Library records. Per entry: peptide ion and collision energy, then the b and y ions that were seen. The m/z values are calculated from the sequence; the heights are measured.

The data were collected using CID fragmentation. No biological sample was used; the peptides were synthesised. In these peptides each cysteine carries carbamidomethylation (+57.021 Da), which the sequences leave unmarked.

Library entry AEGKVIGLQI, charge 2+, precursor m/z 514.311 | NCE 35
(201.087, 13) b2
(243.140, 13) b5++
(258.108, 1) b3
(260.160, 22) y2
(328.192, 1) b7++
(373.245, 3) y3
(384.734, 7) b8++
(386.203, 6) b4
(414.271, 1) y8++
(430.266, 28) y4
(448.764, 100) b9++
(478.792, 2) y9++
(485.272, 13) b5
(543.350, 10) y5
(598.356, 71) b6
(642.419, 3) y6
(655.377, 7) b7
(768.461, 52) b8
(770.513, 2) y7
(827.535, 32) y8
(896.520, 19) b9
(956.578, 1) y9

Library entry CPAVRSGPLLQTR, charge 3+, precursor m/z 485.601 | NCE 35
(175.119, 4) y1
(202.616, 1) y3++
(258.091, 4) b2
(259.158, 3) y4++
(276.167, 5) y2
(315.700, 1) y5++
(329.128, 8) b3
(336.168, 1) b6++
(364.227, 12) y6++
(364.679, 12) b7++
(392.737, 2) y7++
(404.225, 24) y3
(413.205, 4) b8++
(428.196, 4) b4
(436.253, 2) y8++
(469.747, 8) b9++
(514.304, 13) y9++
(517.309, 25) y4
(526.289, 3) b10++
(563.838, 29) y10++
(584.297, 2) b5
(590.319, 4) b11++
(599.357, 100) y11++
(630.393, 7) y5
(647.883, 48) y12++
(671.329, 2) b6
(727.446, 5) y6
(728.351, 4) b7
(784.468, 1) y7
(825.404, 1) b8
(871.500, 1) y8
(938.488, 1) b9
(1051.572, 1) b10

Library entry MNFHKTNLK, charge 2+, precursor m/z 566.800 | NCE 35
(238.147, 1) y4++
(246.091, 53) b2
(260.197, 8) y2
(370.724, 9) y6++
(374.240, 14) y3
(380.184, 3) b6++
(393.159, 30) b3
(437.205, 6) b7++
(444.259, 91) y7++
(475.287, 75) y4
(493.747, 49) b8++
(501.280, 85) y8++
(530.218, 54) b4
(603.382, 67) y5
(658.313, 49) b5
(740.441, 100) y6
(759.361, 16) b6
(873.404, 15) b7
(887.510, 63) y7
(986.488, 69) b8
(1001.553, 13) y8

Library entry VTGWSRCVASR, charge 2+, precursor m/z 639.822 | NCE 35
(201.123, 12) b2
(258.145, 9) b3
(262.151, 20) y2
(296.647, 1) y5++
(333.188, 23) y3
(344.182, 1) b6++
(374.698, 8) y6++
(418.214, 18) y7++
(432.257, 32) y4
(444.224, 12) b4
(473.732, 12) b8++
(509.250, 6) b9++
(511.253, 12) y8++
(531.256, 95) b5
(539.764, 53) y9++
(590.288, 47) y10++
(592.287, 100) y5
(687.357, 33) b6
(748.388, 8) y6
(835.420, 8) y7
(847.388, 28) b7
(946.456, 49) b8
(1017.493, 69) b9
(1021.500, 1) y8
(1078.521, 6) y9
(1104.526, 94) b10
(1179.569, 1) y10

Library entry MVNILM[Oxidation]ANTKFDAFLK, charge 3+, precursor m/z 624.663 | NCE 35
(204.136, 1) y3++
(231.116, 4) b2
(260.197, 1) y2
(297.168, 1) y5++
(345.159, 6) b3
(407.265, 1) y3
(434.750, 1) y7++
(458.243, 4) b4
(478.302, 3) y4
(485.274, 1) y8++
(542.295, 3) y9++
(566.796, 2) b10++
(571.327, 3) b5
(577.814, 7) y10++
(593.329, 6) y5
(651.332, 9) y11++
(697.844, 2) b12++
(707.874, 25) y12++
(718.363, 2) b6
(733.363, 2) b13++
(740.398, 4) y6
(764.416, 14) y13++
(789.400, 7) b7
(806.897, 3) b14++
(821.437, 100) y14++
(863.439, 3) b15++
(868.493, 2) y7
(870.971, 12) y15++
(903.443, 1) b8
(969.540, 1) y8
(1004.490, 1) b9
(1083.583, 1) y9
(1132.585, 1) b10
(1154.620, 1) y10
(1301.656, 1) y11
(1612.786, 1) b14

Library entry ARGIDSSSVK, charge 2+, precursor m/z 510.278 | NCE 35
(147.113, 8) y1
(228.146, 13) b2
(246.181, 16) y2
(254.142, 1) y5++
(257.143, 1) b5++
(285.167, 2) b3
(300.659, 4) b6++
(333.213, 11) y3
(344.175, 2) b7++
(368.198, 2) y7++
(387.691, 8) b8++
(398.251, 6) b4
(420.245, 7) y4
(437.225, 3) b9++
(474.759, 2) y9++
(507.277, 1) y5
(513.278, 15) b5
(600.310, 5) b6
(622.304, 8) y6
(687.342, 11) b7
(735.388, 2) y7
(774.374, 53) b8
(792.410, 22) y8
(873.442, 100) b9

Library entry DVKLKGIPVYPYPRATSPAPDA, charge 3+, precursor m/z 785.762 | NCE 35
(302.135, 12) y3
(321.203, 1) b6++
(343.198, 1) b3
(373.172, 1) y4
(426.271, 2) b8++
(443.225, 3) y9++
(456.282, 2) b4
(470.225, 5) y5
(491.751, 1) y10++
(557.257, 8) y6
(557.337, 8) b10++
(573.283, 2) y11++
(584.377, 4) b5
(621.809, 14) y12++
(641.398, 4) b6
(658.304, 3) y7
(687.395, 8) b12++
(703.341, 12) y13++
(729.341, 6) y8
(735.921, 3) b13++
(752.875, 4) y14++
(754.482, 8) b7
(801.402, 2) y15++
(813.972, 3) b14++
(849.490, 2) b15++
(851.535, 1) b8
(885.442, 7) y9
(886.454, 2) y17++
(900.014, 7) b16++
(943.530, 13) b17++
(950.502, 5) y18++
(950.603, 5) b9
(982.495, 9) y10
(1007.044, 3) y19++
(1027.575, 100) b19++
(1076.102, 3) b20++
(1113.667, 9) b10
(1120.625, 4) y21++
(1133.615, 1) b21++
(1145.559, 2) y11
(1210.719, 1) b11
(1242.611, 9) y12
(1373.783, 1) b12
(1405.675, 1) y13
(1470.836, 1) b13
(1504.743, 1) y14
(1601.796, 1) y15
(1626.937, 1) b14

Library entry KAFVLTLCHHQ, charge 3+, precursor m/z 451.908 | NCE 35
(147.076, 6) y1
(200.139, 1) b2
(211.101, 1) y3++
(223.642, 1) b4++
(284.135, 1) y2
(291.116, 1) y4++
(330.708, 6) b6++
(347.658, 1) y5++
(387.250, 5) b7++
(398.182, 1) y6++
(421.194, 2) y3
(446.276, 1) b4
(454.724, 1) y7++
(467.265, 1) b8++
(504.258, 1) y8++
(535.794, 1) b9++
(559.360, 1) b5
(577.792, 2) y9++
(581.225, 1) y4
(604.324, 3) b10++
(613.311, 3) y10++
(660.408, 100) b6
(694.309, 1) y5
(773.492, 71) b7
(795.357, 1) y6
(908.441, 1) y7
(933.523, 1) b8
(1007.509, 1) y8
(1070.582, 1) b9
(1154.578, 1) y9

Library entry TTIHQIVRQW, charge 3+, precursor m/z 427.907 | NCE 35
(203.103, 14) b2
(205.097, 3) y1
(227.126, 1) b4++
(245.132, 1) y3++
(291.156, 1) b5++
(294.666, 1) y4++
(316.187, 1) b3
(333.156, 1) y2
(347.698, 3) b6++
(351.208, 1) y5++
(415.238, 2) y6++
(453.246, 2) b4
(475.283, 1) b8++
(483.767, 5) y7++
(489.257, 7) y3
(539.312, 8) b9++
(540.309, 100) y8++
(581.304, 1) b5
(588.325, 12) y4
(590.833, 21) y9++
(694.388, 1) b6
(701.409, 2) y5
(793.457, 1) b7
(829.468, 2) y6
(949.558, 1) b8
(966.527, 1) y7

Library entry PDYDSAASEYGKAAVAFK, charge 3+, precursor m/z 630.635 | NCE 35
(213.087, 10) b2
(268.166, 1) y5++
(294.181, 3) y2
(365.218, 2) y3
(367.732, 2) y7++
(376.150, 4) b3
(396.242, 1) y8++
(464.287, 2) y4
(477.774, 12) y9++
(491.177, 18) b4
(535.324, 4) y5
(542.295, 9) y10++
(578.209, 7) b5
(585.811, 9) y11++
(606.361, 10) y6
(621.330, 41) y12++
(649.246, 1) b6
(656.848, 7) y13++
(678.291, 3) b13++
(700.364, 35) y14++
(713.810, 1) b14++
(720.284, 4) b7
(734.456, 2) y7
(757.878, 15) y15++
(763.344, 3) b15++
(791.477, 11) y8
(807.316, 4) b8
(839.410, 100) y16++
(872.397, 3) b17++
(896.923, 57) y17++
(936.358, 5) b9
(954.541, 4) y9
(1083.583, 2) y10
(1099.422, 2) b10
(1156.443, 1) b11
(1170.615, 3) y11
(1241.652, 1) y12
(1284.538, 1) b12